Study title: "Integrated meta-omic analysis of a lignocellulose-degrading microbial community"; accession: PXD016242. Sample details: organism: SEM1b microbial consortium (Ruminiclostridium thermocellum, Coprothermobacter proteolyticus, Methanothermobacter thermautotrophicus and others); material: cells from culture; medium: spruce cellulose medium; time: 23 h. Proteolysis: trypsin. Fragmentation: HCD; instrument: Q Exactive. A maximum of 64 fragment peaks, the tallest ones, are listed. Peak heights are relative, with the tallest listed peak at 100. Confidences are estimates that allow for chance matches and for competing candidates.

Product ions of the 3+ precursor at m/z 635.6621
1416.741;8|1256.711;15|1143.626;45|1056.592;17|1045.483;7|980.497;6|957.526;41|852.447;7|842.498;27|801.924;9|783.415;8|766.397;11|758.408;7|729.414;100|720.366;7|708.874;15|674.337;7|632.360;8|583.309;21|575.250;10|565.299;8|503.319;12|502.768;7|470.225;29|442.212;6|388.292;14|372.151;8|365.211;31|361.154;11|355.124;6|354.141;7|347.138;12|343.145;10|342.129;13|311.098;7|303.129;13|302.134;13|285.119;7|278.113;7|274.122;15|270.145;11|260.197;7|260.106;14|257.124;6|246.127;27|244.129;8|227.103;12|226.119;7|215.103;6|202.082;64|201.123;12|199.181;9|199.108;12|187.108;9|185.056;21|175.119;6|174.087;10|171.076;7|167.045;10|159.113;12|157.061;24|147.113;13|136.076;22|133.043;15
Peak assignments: 133.043 is C(cam) immonium, 147.113 is y(1), 159.113 is internal SV-28, 174.087 is a(2), 185.056 is b(2)-17, 187.108 is internal SV, 199.108 is internal PE-28, 201.123 is internal LS, 202.082 is b(2), 215.103 is internal VD, 227.103 is internal PE, 244.129 is internal DK, 246.127 is internal C(+57.02)L-28, 260.106 is internal VC(+57.02), 260.197 is y(2), 274.122 is internal C(+57.02)L, 285.119 is b(3)-18, 302.134 is internal SVD, 303.129 is b(3), 342.129 is internal PED, 343.145 is internal C(+57.02)LS-18, 347.138 is internal SVC(+57.02), 361.154 is internal C(+57.02)LS, 365.211 is y(6)^2+, 372.151 is b(4)-18, 388.292 is y(3), 470.225 is internal PEDK, 503.319 is y(4), 583.309 is internal PEDKI, 632.360 is y(5), 708.874 is y(12)^2+, 729.414 is y(6), 758.408 is y(13)^2+, 801.924 is y(14)^2+, 842.498 is y(7), 852.447 is y(15)^2+, 957.526 is y(8), 1056.592 is y(9), 1143.626 is y(10), 1256.711 is y(11), 1416.741 is y(12)
Shortlist:
- SNTSVC(+57.02)LSVDLPEDKIK (prob. 99%)
Chemical formula: C80H137N21O30S; Theoretical neutral mass: 1903.9561 Da; Share of listed intensity explained: 79%; Bonds covered: 15 of 16; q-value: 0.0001; Protein's organism: Acetivibrio thermocellus; Observed mass: 1903.964 Da